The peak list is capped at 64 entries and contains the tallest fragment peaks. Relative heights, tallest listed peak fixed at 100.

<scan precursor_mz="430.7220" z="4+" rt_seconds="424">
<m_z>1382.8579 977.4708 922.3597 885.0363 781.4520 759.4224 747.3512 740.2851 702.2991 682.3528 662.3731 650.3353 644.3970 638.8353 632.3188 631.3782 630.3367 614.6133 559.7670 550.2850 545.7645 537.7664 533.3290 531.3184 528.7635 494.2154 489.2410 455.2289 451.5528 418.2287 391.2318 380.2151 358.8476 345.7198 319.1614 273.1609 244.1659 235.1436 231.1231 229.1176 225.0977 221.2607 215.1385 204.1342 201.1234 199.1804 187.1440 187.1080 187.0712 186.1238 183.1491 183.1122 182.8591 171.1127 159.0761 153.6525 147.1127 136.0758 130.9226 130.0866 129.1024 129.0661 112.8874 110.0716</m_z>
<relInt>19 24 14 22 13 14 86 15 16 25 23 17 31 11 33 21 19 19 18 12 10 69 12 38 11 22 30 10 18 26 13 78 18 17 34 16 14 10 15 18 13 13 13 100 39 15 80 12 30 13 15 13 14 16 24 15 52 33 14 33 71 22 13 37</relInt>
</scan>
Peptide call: AGEVSHDDKHIIVDGK
Match probability: 0.99
Modified residues: none | Theoretical neutral mass: 1718.8588 Da | Error: +0.1 ppm | Explained intensity: 33% | From protein: Glyceraldehyde-3-phosphate dehydrogenase 3 (TDH3, P00359) | Position in protein: 55-70 | Taxon: Saccharomyces cerevisiae | Observed mass: 1718.859 Da
Identified fragments: {"y2": 204.1342, "y1-H2O": 129.1024, "y1": 147.1127, "y5": 531.3184, "Imm-H": 110.0716, "y3": 319.1614, "y1-NH3": 130.0866, "y6": 644.3970, "y4": 418.2287, "y12²⁺": 682.3528, "b2": 129.0661, "y2-H2O": 186.1238, "y7²⁺": 391.2318, "y7": 781.4520, "y2-NH3": 187.1080, "y15³⁺": 550.2850, "y11²⁺": 638.8353}

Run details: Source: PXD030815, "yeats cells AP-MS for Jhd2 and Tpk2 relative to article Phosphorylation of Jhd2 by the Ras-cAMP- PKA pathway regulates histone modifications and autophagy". The sample derives from Saccharomyces cerevisiae. The sample: material: affinity-purified protein complexes from cell lysate; medium: YPD rich medium; time: grown to OD600 1.0; extract: anti-FLAG or IgG bead affinity purification, on-bead trypsin digest. The digestion used trypsin. Spectra were recorded on Q Exactive HF using HCD fragmentation.